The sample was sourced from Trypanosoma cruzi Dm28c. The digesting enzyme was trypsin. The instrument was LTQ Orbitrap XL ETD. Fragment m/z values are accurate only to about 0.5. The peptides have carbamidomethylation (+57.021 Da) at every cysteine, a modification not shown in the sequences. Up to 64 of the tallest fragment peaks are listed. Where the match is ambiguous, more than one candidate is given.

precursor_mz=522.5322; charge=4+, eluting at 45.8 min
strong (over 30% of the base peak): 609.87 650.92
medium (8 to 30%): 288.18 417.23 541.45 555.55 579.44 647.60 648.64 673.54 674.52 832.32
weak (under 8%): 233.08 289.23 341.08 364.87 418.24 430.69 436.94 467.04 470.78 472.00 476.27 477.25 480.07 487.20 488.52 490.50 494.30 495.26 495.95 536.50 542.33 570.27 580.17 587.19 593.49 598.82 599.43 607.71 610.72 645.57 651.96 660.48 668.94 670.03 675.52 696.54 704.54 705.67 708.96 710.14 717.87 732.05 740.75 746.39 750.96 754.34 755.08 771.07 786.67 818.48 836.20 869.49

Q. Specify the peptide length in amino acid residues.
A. 18 residues long.

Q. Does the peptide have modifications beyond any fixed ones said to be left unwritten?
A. Yes, specifically oxidation on M1.

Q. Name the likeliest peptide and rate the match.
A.
1. M[Oxidation]LYRPDVDGRPIAAVEIR | secure

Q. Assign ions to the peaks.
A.
609.87 → y16+++
541.45 → y10++
288.18 → y2
647.60 → y17+++
832.32 → y15++
555.55 → y15+++
417.23 → y3
233.08 → a2

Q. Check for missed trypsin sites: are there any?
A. Count: 0.